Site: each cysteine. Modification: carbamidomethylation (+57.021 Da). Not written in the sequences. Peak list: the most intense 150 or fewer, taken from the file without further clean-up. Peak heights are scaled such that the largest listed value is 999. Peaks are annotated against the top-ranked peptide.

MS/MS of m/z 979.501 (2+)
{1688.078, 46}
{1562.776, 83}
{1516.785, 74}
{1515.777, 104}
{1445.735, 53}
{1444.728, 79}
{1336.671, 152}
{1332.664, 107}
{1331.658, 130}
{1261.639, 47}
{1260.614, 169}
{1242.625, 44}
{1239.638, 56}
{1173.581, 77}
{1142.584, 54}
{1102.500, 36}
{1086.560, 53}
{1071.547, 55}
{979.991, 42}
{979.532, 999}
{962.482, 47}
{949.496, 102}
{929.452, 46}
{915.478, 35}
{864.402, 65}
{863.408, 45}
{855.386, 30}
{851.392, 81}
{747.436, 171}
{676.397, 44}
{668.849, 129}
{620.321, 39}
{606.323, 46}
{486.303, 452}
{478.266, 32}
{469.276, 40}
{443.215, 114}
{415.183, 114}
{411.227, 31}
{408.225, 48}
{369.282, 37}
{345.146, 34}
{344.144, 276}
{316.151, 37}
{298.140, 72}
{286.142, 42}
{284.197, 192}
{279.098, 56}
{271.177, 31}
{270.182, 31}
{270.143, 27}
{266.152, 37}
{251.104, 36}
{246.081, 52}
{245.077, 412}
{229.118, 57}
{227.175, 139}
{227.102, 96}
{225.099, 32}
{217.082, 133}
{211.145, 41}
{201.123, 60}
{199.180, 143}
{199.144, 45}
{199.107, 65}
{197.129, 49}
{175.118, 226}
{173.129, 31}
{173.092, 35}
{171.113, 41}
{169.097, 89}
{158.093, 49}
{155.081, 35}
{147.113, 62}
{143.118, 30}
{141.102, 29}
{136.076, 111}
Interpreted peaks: y1 (175.118), y6 (676.397), y7 (747.436), y9 (949.496), y10 (1086.560), y11 (1173.581), y12 (1260.614), y13 (1331.658), y14 (1444.728), y15 (1515.777), b2 (245.077), b3 (344.144), b4 (443.215), y1-NH3 (158.093), y2-NH3 (271.177), y12-H2O (1242.625), a2 (217.082), a3 (316.151), internal-VVA (270.182), internal-VAL (284.197), b2 iso1 (246.081), b3 iso1 (345.146), y13 iso1 (1332.664), y14 iso1 (1445.735), y15 iso1 (1516.785)
Likeliest peptide: DEVVALASSHSDATLSSLR, probability 99%
Modifications: none
Theoretical neutral mass: 1956.9752 Da
Intensity explained: 39%
Bond coverage: 12 of 18
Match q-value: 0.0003
Protein match: Flagellar radial spoke protein 2 (RSP2, Q6UBQ3)
Protein positions: 466-484
Measured neutral mass: 1956.987 Da
Stretches of unproven order: D1-E2, S11-D12, T14-L18

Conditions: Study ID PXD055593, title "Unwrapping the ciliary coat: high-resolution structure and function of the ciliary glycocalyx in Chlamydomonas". The specimen is from Chlamydomonas reinhardtii. Sample details: strain: M32; genotype: wild type; material: isolated cilia. Proteins were subjected to digestion with trypsin. Precursors were fragmented using HCD; instrument: Q Exactive HF.